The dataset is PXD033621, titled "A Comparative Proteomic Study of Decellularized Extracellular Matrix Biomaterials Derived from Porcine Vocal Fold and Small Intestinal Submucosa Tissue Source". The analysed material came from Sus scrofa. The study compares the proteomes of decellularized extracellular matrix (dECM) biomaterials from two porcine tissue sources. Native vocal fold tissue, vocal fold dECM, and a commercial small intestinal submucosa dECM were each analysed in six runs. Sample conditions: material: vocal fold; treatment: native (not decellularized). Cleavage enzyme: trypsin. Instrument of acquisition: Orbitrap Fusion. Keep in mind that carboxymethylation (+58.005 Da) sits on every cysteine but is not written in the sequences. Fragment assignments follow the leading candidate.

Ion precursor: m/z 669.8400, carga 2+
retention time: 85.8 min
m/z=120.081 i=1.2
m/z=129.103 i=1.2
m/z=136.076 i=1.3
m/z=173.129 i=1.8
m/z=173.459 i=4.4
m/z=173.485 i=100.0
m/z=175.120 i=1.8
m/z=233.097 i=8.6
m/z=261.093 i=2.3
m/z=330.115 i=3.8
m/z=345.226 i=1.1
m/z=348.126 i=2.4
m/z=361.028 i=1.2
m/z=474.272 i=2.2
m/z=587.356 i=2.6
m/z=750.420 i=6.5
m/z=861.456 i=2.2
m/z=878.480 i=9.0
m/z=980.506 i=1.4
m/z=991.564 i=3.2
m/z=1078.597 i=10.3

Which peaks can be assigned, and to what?
imm Y at 136.076 | y1 at 175.120 | a2 at 233.097 | b2 at 261.093 | b3-H2O at 330.115 | y3 at 345.226 | b3 at 348.126 | y4 at 474.272 | y5 at 587.356 | y6 at 750.420 | y7-NH3 at 861.456 | y7 at 878.480 | y8 at 991.564 | y9 at 1078.597

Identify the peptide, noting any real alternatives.
CVSIQYLEAVR (confident, 99%)

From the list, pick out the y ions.
y1, y3, y4, y5, y6, y7, y8 and y9.

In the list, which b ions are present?
b2 and b3.

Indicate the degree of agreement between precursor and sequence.
m/z (calc) = 669.8397; error = +0.4 ppm.

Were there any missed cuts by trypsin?
None.